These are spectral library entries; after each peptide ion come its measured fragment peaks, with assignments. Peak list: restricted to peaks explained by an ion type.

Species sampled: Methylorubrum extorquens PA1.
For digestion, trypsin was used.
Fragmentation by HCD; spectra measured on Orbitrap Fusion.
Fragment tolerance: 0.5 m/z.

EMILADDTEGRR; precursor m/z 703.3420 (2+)
157.2=8 [y1-H2O]
175.1=17 [y1]
233.1=10 [a2]
261.2=23 [b2]
356.2=12 [b3-H2O]
367.1=42 [y6^2]
374.2=10 [b3]
487.3=8 [b4]
540.3=10 [b5-H2O]
558.2=12 [b5]
573.4=12 [y10^2]
618.4=22 [y5]
639.0=19 [y11^2]
694.5=100 [precursor-H2O^2]
733.5=11 [y6]
831.4=10 [y7-NH3]
832.6=5 [y7-NH3 iso1]
902.5=14 [y8-NH3]
1015.6=16 [y9-NH3]
1231.8=8 [b11]
Match confidence: very strong

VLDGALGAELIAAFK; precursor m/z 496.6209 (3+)
120.1=25 [Imm-F]
129.2=33 [y1-H2O]
147.1=25 [y1]
185.2=64 [a2]
213.2=19 [b2]
275.2=10 [y5^2]
276.2=13 [y2-H2O]
294.1=51 [y2]
365.2=46 [y3]
366.2=14 [y3 iso1]
385.2=11 [b4]
436.2=100 [y4]
437.2=26 [y4 iso1]
456.2=29 [b5]
470.3=11 [b10^2]
549.4=87 [y5]
550.3=21 [y5 iso1]
626.4=22 [b7]
662.4=71 [y6]
663.4=19 [y6 iso1]
791.5=38 [y7]
792.7=11 [y7 iso1]
826.5=18 [b9]
919.6=29 [y9]
Match confidence: very strong